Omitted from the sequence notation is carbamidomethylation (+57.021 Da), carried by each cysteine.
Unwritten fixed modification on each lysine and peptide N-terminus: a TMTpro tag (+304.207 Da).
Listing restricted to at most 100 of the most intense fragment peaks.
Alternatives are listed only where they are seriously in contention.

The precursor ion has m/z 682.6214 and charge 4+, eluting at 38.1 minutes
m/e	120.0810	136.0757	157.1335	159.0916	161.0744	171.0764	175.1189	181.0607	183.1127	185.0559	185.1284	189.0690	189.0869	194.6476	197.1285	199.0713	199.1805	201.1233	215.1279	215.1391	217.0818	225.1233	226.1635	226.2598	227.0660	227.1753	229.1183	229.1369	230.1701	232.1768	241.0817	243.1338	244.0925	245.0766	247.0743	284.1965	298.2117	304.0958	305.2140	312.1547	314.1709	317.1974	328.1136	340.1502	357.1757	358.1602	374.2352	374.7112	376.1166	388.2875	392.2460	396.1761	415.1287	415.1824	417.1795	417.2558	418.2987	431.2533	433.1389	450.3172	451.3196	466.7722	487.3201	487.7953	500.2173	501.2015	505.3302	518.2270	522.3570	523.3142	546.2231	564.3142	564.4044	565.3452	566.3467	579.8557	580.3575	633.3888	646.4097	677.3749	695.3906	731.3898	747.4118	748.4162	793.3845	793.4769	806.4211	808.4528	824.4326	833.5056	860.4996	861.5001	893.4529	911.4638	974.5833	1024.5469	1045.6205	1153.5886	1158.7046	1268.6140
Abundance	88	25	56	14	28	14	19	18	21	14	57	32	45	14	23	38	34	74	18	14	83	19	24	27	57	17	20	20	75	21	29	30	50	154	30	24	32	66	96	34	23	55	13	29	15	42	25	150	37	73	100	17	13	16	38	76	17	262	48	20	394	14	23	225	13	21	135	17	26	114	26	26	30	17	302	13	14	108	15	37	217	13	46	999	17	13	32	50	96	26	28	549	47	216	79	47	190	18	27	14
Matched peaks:
internal IA-CO	157.1335
internal GM-CO	161.0744
internal LS-H2O	183.1127
internal IA	185.1284
internal GM	189.0690
internal SE-CO	189.0869
internal SE-H2O	199.0713
internal II-CO	199.1805
internal LS	201.1233
internal EL-CO	215.1391
internal SE	217.0818
internal EL-H2O	225.1233
y1++	226.1635
internal DE-H2O	227.0660
internal II	227.1753
internal DI	229.1183
internal EL	243.1338
internal QD	244.0925
internal DE	245.0766
internal MD	247.0743
internal ILG	284.1965
internal IIA	298.2117
internal GMD	304.0958
tag ion	305.2140
internal DEL-H2O	340.1502
internal LQD	357.1757
internal DEL	358.1602
internal MDE	376.1166
b1	392.2460
internal LGMD	417.1795
internal GMDE	433.1389
y1	451.3196
b2-H2O	487.3201
b2	505.3302
y2	566.3467
b3	633.3888
y3-H2O	677.3749
y3	695.3906
b4-NH3	731.3898
b4	748.4162
y4-H2O	806.4211
y4	824.4326
a5	833.5056
b5	861.5001
y5-H2O	893.4529
y5	911.4638
b6	974.5833
y6	1024.5469
b7	1045.6205
y7	1153.5886
b8	1158.7046
y8	1268.6140
Ranking:
- SLQDIIAILGMDELSEEDK: 99%
Modified residues: only the fixed ones; Mass error: +0.7 ppm; Matched intensity: 72%; Bond coverage: 16 of 18; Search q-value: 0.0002; From protein: ATP synthase F(1) complex catalytic subunit beta, mitochondrial (Atp5f1b, P56480); Location: 433-451; Precursor neutral mass: 2726.456 Da; Order not shown by the fragments: L9-M11

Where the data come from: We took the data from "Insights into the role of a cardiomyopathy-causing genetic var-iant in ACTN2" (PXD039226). The sample under study is from Mus musculus. Sample details: strain: C57BL/6J; material: embryonic heart ventricle; time: embryonic day 15.5; multiplexed genotypes: wild type and homozygous Actn2 p.Met228Thr (6 each). Proteins were digested with trypsin. The data come from Q Exactive HF.